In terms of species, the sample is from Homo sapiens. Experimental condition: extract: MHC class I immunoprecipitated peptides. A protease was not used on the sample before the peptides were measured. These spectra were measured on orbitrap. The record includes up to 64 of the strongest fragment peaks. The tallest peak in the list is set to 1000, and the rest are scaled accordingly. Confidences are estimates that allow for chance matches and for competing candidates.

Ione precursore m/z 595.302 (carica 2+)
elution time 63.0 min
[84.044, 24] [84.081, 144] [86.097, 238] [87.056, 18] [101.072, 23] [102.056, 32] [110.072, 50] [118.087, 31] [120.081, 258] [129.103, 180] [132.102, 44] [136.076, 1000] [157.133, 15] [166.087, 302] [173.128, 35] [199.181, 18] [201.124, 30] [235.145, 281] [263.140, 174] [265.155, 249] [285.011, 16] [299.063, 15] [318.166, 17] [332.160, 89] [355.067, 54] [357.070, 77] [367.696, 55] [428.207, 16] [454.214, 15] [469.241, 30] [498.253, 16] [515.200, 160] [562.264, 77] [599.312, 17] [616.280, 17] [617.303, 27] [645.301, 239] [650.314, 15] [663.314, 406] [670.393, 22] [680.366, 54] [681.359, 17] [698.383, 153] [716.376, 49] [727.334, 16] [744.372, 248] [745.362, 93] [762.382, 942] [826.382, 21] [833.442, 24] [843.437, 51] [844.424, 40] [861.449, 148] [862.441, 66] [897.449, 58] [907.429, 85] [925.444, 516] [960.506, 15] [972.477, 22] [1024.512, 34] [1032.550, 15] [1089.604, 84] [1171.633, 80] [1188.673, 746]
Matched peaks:
y(1) +F	166.087
y(2) +V	265.155
b(5)	562.264
b(6) +T	663.314
b(6)++	332.160
b(7) +V	762.382
b(8) +Y	925.444
b(9) +V	1024.512
b(6)-CH4SO	599.312
b(6)-H2O	645.301
b(7)-CH4SO	698.383
b(7)-H2O	744.372
b(7)-NH3	745.362
b(8)-CH4SO	861.449
b(8)-H2O	907.429
a(8)	897.449
internal-TV-CO	173.128
internal-TV	201.124
internal-VY-CO	235.145
internal-VY	263.140
immonium K-NH3	84.081
immonium N	87.056
immonium F	120.081
immonium Y	136.076
Peptide candidates:
1. KM(+15.99)ATNTVYVF (prob. 0.99)
Formula: C54H84N12O16S | Calculated monoisotopic mass: 1188.5849 Da | Intensity explained: 69% | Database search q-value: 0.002 | Protein match: DNA-directed RNA polymerase II subunit RPB2 (POLR2B, P30876) | Protein positions: 199-208 | Taxon: Homo sapiens | Neutral mass: 1188.589 Da | Order not shown by the fragments: K1-N5